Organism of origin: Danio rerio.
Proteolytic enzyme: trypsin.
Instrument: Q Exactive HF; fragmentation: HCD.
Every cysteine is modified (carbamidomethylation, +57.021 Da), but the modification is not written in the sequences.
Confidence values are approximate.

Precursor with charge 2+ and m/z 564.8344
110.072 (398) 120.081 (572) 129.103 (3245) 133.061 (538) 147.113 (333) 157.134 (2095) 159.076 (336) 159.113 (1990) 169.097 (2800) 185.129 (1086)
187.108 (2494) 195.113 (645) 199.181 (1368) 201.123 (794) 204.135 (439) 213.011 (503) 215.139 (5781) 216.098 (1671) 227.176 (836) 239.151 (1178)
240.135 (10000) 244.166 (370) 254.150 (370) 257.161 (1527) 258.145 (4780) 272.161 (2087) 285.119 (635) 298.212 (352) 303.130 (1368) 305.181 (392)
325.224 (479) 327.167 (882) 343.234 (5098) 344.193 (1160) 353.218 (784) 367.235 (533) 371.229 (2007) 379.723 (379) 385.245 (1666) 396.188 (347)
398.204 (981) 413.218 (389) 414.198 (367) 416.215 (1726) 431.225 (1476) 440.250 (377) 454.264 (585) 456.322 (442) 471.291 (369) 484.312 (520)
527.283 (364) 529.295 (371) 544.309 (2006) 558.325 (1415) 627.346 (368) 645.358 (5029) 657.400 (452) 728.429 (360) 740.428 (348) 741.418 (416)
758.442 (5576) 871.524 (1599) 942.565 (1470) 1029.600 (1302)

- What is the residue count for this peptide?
  Residues: 11.

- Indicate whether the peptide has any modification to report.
  The answer is no.

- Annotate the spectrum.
  215.139 = y(2) +PV | 343.234 = y(3) +K | 471.291 = y(4) +Q | 558.325 = y(5) +S | 645.358 = y(6) +S | 758.442 = y(7) +L | 379.723 = y(7)²⁺ | 871.524 = y(8) +I | 942.565 = y(9) +A | 1029.600 = y(10) +S | 187.108 = b(2) +VS | 258.145 = b(3) +A | 371.229 = b(4) +I | 484.312 = b(5) +L | 325.224 = y(3)-H2O | 454.264 = y(4)-NH3 | 627.346 = y(6)-H2O | 740.428 = y(7)-H2O | 741.418 = y(7)-NH3 | 169.097 = b(2)-H2O | 240.135 = b(3)-H2O | 353.218 = b(4)-H2O | 159.113 = a(2) | 456.322 = a(5) | 157.134 = int(AI-CO) | 159.076 = int(SA) | 185.129 = int(AI) | 199.181 = int(IL-CO) | 201.123 = int(LS) | 216.098 = int(SQ) | 227.176 = int(IL) | 254.150 = int(SAI-H2O) | 257.161 = int(QK) | 272.161 = int(SAI) | 285.119 = int(SSQ-H2O) | 298.212 = int(AIL) | 303.130 = int(SSQ) | 344.193 = int(SQK) | 385.245 = int(SAIL) | 416.215 = int(LSSQ) | 431.225 = int(SSQK)

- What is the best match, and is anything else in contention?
  VSAILSSQKPV (confidence 99%)

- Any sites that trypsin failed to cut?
  None were missed.

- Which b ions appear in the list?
  b2, b3, b4 and b5.

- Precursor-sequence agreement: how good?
  The calculated value is m/z 564.8348, and the resulting error is -0.7 ppm.